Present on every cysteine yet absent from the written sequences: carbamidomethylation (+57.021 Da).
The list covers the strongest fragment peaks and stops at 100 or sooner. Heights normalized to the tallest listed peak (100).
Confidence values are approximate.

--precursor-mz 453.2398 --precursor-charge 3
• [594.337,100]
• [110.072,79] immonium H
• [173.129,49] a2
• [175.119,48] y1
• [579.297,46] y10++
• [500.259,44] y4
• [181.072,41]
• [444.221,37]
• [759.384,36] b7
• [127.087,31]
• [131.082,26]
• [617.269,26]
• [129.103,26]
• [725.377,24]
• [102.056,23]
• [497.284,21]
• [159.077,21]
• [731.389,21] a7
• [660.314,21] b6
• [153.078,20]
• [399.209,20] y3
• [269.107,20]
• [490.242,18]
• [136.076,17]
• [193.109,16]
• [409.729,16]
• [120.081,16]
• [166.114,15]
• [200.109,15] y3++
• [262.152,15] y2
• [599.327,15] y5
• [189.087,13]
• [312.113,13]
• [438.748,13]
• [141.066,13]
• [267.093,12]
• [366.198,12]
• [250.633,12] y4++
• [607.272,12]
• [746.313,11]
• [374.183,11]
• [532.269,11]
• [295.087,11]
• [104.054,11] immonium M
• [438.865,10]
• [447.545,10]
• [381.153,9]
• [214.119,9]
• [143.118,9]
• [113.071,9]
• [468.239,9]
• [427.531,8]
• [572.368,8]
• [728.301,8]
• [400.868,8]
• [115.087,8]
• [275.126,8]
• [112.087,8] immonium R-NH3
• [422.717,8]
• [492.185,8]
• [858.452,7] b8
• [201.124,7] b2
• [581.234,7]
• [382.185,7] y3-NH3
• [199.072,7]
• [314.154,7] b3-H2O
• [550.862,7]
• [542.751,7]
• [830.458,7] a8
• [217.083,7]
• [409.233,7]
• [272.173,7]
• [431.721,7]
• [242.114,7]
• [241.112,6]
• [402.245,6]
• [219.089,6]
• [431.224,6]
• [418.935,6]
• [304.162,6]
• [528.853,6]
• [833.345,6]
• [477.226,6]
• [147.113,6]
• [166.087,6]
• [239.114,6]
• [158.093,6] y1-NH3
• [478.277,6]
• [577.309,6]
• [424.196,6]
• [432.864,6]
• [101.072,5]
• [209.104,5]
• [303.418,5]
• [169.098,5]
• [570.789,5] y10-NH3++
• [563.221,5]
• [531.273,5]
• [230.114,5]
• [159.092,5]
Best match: SIMRDGVVTHSR
Estimated confidence: confident
Mods: none | Elemental formula: C55H96N20O18S | Monoisotopic mass: 1356.6932 Da | Mass error: +3.2 ppm | Matched intensity: 33% | Cleavages seen: 7 of 11 | From protein: Glucose-6-phosphate 1-dehydrogenase (zwf, A0A0S4KSH0) | Taxon: Candidatus Nitrospira | Neutral mass: 1356.698 Da

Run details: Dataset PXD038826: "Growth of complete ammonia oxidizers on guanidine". Origin (species): Candidatus Nitrospira inopinata. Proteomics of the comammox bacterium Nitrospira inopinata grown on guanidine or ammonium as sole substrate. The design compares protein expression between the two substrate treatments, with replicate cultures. Cleavage enzyme: trypsin. Spectra were recorded on Q Exactive HF using HCD fragmentation.